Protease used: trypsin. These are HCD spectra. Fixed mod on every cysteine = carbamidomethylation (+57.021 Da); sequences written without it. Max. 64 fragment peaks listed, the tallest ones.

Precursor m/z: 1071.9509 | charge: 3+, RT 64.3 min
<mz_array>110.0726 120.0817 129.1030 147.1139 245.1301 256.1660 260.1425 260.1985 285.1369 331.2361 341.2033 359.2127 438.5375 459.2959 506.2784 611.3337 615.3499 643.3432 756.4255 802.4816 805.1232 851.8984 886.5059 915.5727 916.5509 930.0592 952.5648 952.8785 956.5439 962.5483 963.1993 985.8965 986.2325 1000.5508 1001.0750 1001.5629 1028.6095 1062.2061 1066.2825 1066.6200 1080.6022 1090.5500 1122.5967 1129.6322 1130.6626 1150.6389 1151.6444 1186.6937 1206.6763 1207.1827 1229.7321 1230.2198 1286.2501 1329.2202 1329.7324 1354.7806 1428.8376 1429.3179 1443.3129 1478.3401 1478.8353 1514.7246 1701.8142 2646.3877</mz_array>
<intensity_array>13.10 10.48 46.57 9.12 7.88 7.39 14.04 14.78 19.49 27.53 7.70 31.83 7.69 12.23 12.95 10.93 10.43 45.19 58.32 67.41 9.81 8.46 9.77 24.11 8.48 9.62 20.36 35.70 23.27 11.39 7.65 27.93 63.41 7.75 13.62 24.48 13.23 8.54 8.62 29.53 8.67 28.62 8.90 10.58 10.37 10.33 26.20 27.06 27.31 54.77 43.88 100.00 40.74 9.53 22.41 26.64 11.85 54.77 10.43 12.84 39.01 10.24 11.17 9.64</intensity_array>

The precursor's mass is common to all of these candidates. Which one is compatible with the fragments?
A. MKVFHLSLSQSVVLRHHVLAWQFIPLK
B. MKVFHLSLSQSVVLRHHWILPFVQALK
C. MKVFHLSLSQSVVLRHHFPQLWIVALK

B fits best. Per candidate, the matched b and y ions number 14 for A, 18 for B and 15 for C.

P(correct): 99%
What each peak is:
y1 +K 147.11
y2 +L 260.20
y3 +A 331.24
y4 +Q 459.30
y7 +PFV 802.48
y8 +L 915.57
y19^2 1129.63
y21^2 +SL 1229.73
y22^2 +L 1286.25
y23^2 +H 1354.78
b2 +MK 260.14
b3 +V 359.21
b4 +F 506.28
b5 +H 643.34
b6 +L 756.43
b8 +SL 956.54
b17^2 1000.55
b20^2 +WIL 1206.68
y1-H2O 129.10
b3-H2O 341.20
b4-NH3^2 245.13
a5 615.35
precursor-NH3^3 1066.28
imm(H) 110.07
imm(F) 120.08
precursor-NH3^3+i 1066.62
b20^2+i 1207.18